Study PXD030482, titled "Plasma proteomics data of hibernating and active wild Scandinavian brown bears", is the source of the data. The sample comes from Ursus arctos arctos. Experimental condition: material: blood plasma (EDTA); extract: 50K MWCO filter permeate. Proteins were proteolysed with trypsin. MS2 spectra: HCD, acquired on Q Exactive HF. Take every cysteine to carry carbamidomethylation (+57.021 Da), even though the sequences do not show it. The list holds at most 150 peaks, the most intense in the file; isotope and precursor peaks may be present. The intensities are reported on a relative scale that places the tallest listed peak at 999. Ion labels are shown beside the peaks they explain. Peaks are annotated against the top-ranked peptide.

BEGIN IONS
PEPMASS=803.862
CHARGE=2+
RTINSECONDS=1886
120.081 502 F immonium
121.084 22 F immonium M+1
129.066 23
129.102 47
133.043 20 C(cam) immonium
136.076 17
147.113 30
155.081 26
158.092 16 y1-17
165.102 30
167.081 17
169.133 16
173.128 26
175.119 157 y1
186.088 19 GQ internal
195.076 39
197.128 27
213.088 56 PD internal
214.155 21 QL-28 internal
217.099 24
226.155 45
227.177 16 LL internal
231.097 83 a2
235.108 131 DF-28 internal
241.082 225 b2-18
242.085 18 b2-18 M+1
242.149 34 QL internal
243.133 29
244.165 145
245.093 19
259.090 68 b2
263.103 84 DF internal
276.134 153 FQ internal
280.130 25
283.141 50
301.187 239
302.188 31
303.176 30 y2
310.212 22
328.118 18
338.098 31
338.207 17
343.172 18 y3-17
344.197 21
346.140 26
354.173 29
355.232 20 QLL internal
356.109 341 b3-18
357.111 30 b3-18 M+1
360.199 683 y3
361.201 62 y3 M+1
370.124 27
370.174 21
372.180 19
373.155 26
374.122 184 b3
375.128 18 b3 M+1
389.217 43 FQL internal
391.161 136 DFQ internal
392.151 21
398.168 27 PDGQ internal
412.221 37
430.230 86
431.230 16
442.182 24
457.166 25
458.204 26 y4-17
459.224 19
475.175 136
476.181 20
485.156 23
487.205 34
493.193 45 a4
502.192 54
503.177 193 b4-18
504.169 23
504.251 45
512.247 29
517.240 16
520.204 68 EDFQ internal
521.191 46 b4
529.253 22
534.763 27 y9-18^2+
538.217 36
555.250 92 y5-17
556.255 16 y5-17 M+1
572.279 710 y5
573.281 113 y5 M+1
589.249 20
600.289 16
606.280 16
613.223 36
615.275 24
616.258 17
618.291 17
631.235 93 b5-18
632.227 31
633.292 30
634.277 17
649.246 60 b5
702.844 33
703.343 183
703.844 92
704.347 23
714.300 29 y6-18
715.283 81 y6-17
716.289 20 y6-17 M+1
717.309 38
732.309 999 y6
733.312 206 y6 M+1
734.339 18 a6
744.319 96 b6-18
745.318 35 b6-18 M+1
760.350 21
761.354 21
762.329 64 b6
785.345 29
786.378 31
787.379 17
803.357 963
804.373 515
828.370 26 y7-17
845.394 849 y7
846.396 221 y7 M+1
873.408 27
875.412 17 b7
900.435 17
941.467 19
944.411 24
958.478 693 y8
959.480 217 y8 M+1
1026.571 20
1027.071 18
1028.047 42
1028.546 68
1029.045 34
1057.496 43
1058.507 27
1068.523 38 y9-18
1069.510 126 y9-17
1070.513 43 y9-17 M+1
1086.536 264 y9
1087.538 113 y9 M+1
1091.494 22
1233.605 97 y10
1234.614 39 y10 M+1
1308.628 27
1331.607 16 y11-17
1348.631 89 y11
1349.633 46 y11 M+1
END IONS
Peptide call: EEDFQLLCPDGQR [very high]
Modified residues: only the fixed ones
Elemental formula: C67H103N19O25S
Monoisotopic mass: 1605.7093 Da
Share of listed intensity explained: 67%
Bond coverage: 10 of 12
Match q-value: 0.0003
Precursor neutral mass: 1605.709 Da
Order not shown by the fragments: P9-D10